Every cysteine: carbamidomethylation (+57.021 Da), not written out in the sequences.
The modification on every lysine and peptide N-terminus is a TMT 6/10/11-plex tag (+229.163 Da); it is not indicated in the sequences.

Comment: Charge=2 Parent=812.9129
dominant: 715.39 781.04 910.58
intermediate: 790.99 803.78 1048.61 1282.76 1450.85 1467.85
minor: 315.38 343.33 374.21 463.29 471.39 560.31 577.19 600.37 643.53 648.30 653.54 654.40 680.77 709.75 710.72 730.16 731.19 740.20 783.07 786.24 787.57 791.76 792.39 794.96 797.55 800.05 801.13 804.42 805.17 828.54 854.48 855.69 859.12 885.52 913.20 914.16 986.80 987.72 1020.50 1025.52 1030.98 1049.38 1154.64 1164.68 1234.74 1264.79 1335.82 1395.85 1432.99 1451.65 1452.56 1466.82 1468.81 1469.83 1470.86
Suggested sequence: LQEDLGYWTDR (confidence 0.99)
Chemical formula: C70[13C]4H110N17[15N]O23 | Error: +1.0 ppm | Backbone bonds with an ion: 10 of 10 | Source protein: Dynein regulatory complex subunit 2 (PAPYR_6326, A0ABQ8UK17) | Measured neutral mass: 1623.811 Da | Order not shown by the fragments: none
Assigned peaks:
- y6, 797.55
- y7, 910.58
- y8, 1025.52
- y9, 1154.64
- y10, 1282.76
- b1, 343.33
- b2, 471.39
- b3, 600.37
- b4, 715.39
- b5, 828.54
- b6, 885.52
- b7, 1048.61
- b8, 1234.74
- b9, 1335.82
- b10, 1450.85
- y3-NH3, 374.21
- y4-NH3, 560.31
- a1, 315.38
- p-H2O^2, 803.78

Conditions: Derived from Paratrimastix pyriformis. Experimental condition: material: cells; tmt channels: differential centrifugation subcellular fractions (LOPIT). Proteolysis: trypsin. Which instrument and fragmentation? Orbitrap Fusion and CID. Fragment masses are of low resolution, good to about 0.5 m/z.